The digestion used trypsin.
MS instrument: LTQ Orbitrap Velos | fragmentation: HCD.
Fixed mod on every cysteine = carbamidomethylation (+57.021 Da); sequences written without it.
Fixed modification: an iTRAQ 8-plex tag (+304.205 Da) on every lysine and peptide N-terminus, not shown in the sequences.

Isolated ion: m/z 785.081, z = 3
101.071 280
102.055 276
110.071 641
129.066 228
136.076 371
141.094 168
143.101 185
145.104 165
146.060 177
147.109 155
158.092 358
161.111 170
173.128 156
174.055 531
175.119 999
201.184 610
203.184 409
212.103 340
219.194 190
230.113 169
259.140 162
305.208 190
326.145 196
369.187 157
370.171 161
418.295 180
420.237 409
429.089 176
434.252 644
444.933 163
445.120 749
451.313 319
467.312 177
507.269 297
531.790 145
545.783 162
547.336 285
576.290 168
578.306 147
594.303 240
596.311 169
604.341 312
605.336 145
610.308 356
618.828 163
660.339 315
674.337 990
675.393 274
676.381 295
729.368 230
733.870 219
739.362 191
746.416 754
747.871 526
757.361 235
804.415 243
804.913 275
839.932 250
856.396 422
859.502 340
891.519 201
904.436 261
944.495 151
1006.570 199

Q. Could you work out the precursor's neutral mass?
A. The neutral mass is 2352.221 Da, from (m/z − 1.00728) × 3.

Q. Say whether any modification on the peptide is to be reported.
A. No reportable modification.

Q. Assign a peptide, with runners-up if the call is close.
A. ELEREEEQFLAASLQTR
Chance of being right: 0.99

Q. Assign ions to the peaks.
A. y(1)+ 175.119, b(8)++ 674.337, y(7)+ 746.416, b(1)+ 434.252, b(9)++ 747.871, y(1)-NH3+ 158.092, b(7)++ 610.308, y(8)+ 859.502, internal QT-H2O 212.103, y(5)+ 604.341, b(3)+ 676.381, b(2)+ 547.336, imm. Q 101.071, imm. E 102.055, b(10)++ isotope 804.913, b(11)++ 839.932, b(10)++ 804.415, y(9)+ 1006.570, b(9)-NH3++ 739.362, cleaved tag 305.208, internal QT 230.113, y(2)-NH3+ 259.140, b(6)++ 545.783, b(5)-NH3+ 944.495, y(5)+ isotope 605.336

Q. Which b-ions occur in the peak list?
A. b1, b2, b3, b6, b7, b8, b9, b10 and b11.